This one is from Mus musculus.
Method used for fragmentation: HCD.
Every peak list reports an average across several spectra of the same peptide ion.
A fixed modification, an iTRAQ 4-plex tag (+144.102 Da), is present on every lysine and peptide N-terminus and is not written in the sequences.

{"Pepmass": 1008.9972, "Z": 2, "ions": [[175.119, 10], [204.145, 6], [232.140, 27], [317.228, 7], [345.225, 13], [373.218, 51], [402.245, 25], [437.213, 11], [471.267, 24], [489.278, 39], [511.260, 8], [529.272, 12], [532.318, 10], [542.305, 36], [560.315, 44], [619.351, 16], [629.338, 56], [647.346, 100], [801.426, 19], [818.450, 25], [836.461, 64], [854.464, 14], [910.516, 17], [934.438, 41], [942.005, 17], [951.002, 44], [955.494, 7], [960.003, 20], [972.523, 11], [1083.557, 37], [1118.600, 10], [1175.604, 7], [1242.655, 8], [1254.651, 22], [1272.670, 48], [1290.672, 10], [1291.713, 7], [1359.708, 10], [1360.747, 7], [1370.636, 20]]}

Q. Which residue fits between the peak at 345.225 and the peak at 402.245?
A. Measured gap 57.020 versus residue mass 57.021: a match to glycine (G).

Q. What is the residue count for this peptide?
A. Length: 19 residues.

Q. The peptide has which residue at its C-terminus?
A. Arginine [R].

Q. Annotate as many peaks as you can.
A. 175.119 y_1 | 373.218 y_3 | 934.438 y_8 | 1370.636 y_13 | 232.140 b_1 | 345.225 b_2 | 402.245 b_3 | 489.278 b_4 | 560.315 b_5 | 647.346 b_6 | 801.426 b_8 | 955.494 b_10 | 1083.557 b_11 | 529.272 y_5-98 | 836.461 y_8-98 | 1118.600 y_11-98 | 1175.604 y_12-98 | 1272.670 y_13-98 | 1359.708 y_14-98 | 471.267 b_4-18 | 542.305 b_5-18 | 629.338 b_6-18 | 204.145 a_1 | 317.228 a_2 | 532.318 a_5 | 619.351 a_6 | 960.003 precursor-98^2 | 437.213 int. PGPGQ

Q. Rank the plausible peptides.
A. SIGSASPGPGQPPLSS(+79.97)PTR, probability 0.85; alternatively SIGSASPGPGQPPLS(+79.97)SPTR, probability 0.10
Same sequence; the site is what is uncertain.